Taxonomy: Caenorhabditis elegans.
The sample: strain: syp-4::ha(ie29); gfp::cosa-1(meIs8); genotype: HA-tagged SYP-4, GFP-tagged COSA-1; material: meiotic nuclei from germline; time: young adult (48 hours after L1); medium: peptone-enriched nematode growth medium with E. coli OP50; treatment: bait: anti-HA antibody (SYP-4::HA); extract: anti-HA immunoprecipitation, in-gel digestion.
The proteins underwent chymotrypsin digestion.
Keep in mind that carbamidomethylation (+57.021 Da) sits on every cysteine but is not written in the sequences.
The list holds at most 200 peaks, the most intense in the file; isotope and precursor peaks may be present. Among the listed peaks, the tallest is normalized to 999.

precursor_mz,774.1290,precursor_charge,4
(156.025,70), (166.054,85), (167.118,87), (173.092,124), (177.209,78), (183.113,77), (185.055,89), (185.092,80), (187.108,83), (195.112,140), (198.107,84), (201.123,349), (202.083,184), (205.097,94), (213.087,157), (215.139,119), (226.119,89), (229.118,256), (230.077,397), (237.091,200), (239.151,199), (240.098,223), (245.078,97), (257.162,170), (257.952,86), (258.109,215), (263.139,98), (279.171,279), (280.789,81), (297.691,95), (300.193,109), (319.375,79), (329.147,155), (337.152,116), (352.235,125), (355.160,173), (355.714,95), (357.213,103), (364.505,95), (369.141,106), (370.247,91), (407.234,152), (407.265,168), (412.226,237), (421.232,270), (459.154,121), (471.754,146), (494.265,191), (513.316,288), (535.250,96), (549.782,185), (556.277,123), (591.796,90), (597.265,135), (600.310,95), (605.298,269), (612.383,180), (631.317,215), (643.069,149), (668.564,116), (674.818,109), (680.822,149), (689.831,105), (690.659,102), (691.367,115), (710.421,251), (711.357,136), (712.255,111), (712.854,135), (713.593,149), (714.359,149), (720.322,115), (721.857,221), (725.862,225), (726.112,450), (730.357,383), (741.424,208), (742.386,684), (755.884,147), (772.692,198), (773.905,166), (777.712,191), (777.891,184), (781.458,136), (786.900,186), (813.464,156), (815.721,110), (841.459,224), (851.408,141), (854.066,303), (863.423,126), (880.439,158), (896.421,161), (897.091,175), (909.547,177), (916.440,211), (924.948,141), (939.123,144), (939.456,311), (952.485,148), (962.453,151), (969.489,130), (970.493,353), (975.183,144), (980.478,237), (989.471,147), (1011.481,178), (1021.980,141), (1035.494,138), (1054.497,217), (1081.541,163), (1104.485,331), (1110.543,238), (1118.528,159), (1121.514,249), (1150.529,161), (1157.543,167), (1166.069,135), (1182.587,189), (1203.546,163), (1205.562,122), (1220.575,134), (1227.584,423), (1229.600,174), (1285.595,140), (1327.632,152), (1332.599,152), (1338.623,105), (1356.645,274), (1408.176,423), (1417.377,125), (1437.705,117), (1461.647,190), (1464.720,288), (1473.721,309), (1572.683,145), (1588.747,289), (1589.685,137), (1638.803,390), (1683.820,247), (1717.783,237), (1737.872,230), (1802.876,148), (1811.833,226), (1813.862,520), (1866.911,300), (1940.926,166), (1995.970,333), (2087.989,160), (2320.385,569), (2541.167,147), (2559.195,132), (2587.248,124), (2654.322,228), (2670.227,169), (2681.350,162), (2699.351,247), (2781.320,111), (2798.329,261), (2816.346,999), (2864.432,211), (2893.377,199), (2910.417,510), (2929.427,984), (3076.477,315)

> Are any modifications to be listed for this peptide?
Negative.

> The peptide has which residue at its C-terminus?
The residue is phenylalanine (F).

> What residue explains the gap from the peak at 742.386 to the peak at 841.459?
Observed 99.073, residue mass 99.068, matched to valine (V).

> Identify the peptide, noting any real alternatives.
NDVREKVEQEEVEETERSEKDQKLF 0.99

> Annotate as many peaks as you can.
mz,ion
742.39,b_6
2910.42,b_24-H2O
1408.18,b_23²⁺
230.08,b_2
1638.80,y_13
970.49,b_8
1995.97,y_16
939.46,b_23³⁺ M+1
1866.91,y_15
1464.72,b_24²⁺
513.32,VREK internal
279.17,y_2
1356.65,b_11
421.23,b_7²⁺
605.30,b_10-H2O²⁺
2798.33,b_23-NH3
412.23,b_7-H2O²⁺
1737.87,y_14
841.46,b_7
2864.43,y_23
549.78,b_9²⁺
202.08,a_2
2670.23,b_22-NH3
407.27,y_3
1081.54,b_9-NH3
896.42,b_22³⁺
1118.53,y_18-NH3²⁺
813.46,a_7
329.15,b_3
952.49,b_8-H2O
2541.17,b_21-H2O
989.47,y_16-H2O²⁺
939.12,b_23³⁺
924.95,y_15-H2O²⁺
597.27,b_5-NH3
2559.20,b_21
1437.71,b_12-H2O
1338.62,b_11-H2O
357.21,EKV internal
370.25,QKL internal

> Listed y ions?
y2, y3, y13, y14, y15, y16 and y23.

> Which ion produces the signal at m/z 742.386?
The ion b_6 gives the peak at m/z 742.386; it corresponds to the first 6 residues (NDVREK), charge 1+.

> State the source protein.
Small ribosomal subunit protein mS31 (mrps-31, Q09261), residues 174 to 198.

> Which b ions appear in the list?
b2, b3, b6, b7, b8, b9, b11, b21, b22, b23 and b24.